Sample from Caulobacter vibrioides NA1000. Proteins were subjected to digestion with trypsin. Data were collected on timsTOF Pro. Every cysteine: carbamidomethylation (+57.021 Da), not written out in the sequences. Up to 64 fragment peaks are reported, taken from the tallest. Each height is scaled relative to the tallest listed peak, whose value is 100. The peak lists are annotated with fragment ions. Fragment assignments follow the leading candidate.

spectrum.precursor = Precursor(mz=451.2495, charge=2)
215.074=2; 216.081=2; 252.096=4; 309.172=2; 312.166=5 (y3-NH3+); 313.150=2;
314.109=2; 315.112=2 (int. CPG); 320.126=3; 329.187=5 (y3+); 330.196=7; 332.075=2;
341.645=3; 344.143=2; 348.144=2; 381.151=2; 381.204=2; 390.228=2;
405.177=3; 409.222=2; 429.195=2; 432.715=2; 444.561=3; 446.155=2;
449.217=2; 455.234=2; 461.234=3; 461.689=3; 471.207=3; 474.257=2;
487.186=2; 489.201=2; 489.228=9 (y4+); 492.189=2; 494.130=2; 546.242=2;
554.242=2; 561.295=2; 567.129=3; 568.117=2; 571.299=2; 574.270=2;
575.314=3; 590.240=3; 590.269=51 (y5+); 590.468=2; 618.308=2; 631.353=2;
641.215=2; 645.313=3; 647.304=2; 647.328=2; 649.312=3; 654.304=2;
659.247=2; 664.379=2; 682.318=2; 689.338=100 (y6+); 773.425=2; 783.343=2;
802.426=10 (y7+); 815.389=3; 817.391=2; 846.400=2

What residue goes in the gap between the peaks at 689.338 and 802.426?
That is a gap of 113.088, so it matches leucine or isoleucine (L/I) (residue mass 113.084).

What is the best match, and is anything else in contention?
VIVTCPGR, high, 99%

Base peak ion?
That's y6+ at m/z 689.338, in other words the last 6 residues (VTCPGR), charge 1+.

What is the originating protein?
D-mannonate dehydratase CC0532 (CC_0532, Q9AAR4), residues 9 to 16.

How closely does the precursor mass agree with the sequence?
The calculated m/z is 451.2498, so the error is -0.7 ppm.

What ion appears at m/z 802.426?
m/z 802.426 is due to y7+, that is, the last 7 residues (IVTCPGR), charge 1+.